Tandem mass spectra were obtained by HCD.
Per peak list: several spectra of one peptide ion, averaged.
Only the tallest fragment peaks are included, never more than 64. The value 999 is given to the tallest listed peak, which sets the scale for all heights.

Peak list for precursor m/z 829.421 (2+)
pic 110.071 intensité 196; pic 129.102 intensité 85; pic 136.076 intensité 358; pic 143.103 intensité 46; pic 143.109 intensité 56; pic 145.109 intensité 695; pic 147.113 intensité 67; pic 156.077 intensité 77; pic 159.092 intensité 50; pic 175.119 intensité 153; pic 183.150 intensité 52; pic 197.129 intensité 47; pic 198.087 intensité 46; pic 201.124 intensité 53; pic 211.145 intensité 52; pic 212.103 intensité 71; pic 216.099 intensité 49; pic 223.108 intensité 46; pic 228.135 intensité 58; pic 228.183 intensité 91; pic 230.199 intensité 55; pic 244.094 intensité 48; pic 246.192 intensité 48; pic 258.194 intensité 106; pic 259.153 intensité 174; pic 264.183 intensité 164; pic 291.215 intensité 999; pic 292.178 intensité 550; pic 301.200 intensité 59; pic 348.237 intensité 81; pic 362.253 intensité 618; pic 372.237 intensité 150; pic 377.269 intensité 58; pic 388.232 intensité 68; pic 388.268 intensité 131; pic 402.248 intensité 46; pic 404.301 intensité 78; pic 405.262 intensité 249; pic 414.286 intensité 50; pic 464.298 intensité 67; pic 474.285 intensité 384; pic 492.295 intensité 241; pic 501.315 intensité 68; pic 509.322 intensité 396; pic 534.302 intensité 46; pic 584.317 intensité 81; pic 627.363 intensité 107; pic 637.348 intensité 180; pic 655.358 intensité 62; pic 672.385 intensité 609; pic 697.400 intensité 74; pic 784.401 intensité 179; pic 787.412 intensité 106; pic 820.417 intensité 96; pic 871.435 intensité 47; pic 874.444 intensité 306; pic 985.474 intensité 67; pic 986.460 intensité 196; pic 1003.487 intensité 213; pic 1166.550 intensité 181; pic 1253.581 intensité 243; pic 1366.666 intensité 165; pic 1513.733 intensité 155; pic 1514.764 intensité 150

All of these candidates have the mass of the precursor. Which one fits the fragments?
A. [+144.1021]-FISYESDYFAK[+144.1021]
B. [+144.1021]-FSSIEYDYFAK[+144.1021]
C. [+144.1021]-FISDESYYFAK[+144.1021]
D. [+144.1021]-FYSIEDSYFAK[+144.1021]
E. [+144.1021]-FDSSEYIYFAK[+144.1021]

Which one? A, [+144.1021]-FISYESDYFAK[+144.1021]. b and y ions matched: 17 for A, 9 for B, 11 for C, 11 for D and 7 for E.

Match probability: 0.99
Assigned peaks: Imm-Y 136.08, whole tag 145.11, internal-IS 201.12, a1 264.18, y1 291.22, b1 292.18, y2 362.25, a2 377.27, b2 405.26, a3 464.30, b3-H2O 474.29, b3 492.30, y3 509.32, a4 627.36, b4-H2O 637.35, b4 655.36, y4 672.39, b5 784.40, y5 787.41, precursor-H2O++ 820.42, b6 871.44, y6 874.44, y7-H2O 985.47, b7 986.46, y7 1003.49, y8 1166.55, y9 1253.58, y10 1366.67